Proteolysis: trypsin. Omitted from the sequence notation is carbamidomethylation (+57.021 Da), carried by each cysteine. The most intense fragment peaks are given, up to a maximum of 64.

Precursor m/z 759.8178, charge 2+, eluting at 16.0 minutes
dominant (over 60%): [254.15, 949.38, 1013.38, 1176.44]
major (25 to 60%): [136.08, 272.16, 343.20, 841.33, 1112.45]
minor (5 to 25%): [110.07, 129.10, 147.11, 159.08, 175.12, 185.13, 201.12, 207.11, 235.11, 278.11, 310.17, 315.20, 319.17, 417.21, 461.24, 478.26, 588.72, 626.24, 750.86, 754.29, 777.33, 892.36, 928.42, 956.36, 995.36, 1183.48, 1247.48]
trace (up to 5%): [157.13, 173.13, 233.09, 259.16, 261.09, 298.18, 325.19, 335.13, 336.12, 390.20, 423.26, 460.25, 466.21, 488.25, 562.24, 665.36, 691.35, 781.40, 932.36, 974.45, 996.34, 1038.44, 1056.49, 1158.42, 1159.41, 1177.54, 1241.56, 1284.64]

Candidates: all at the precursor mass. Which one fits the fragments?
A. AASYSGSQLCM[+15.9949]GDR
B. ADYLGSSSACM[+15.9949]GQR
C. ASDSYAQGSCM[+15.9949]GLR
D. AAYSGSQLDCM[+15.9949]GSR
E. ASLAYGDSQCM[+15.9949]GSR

The answer is ASLAYGDSQCM[+15.9949]GSR, option E. Compare the matched b and y ions: 1 for A, 1 for B, 2 for C, 4 for D and 14 for E.

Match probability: 0.99
Fragment assignments:
- imm. Y, 136.08
- internal LA-CO, 157.13
- b2, 159.08
- internal SL-CO, 173.13
- y1, 175.12
- internal LA, 185.13
- internal SL, 201.12
- internal AY-CO, 207.11
- internal AY, 235.11
- b3-H2O, 254.15
- b3, 272.16
- a4, 315.20
- y3, 319.17
- b4-H2O, 325.19
- internal YGD, 336.12
- b4, 343.20
- y4, 466.21
- b5-H2O, 488.25
- y5-CH4SO, 562.24
- y10 2+, 588.72
- y5, 626.24
- y6, 754.29
- y7-CH4SO, 777.33
- y7, 841.33
- y8-CH4SO, 892.36
- y9-CH4SO, 949.38
- y8, 956.36
- y9-H2O, 995.36
- y9, 1013.38
- y10-CH4SO, 1112.45
- y10-H2O, 1158.42
- y10-NH3, 1159.41
- y10, 1176.44
- y11-CH4SO, 1183.48
- y11, 1247.48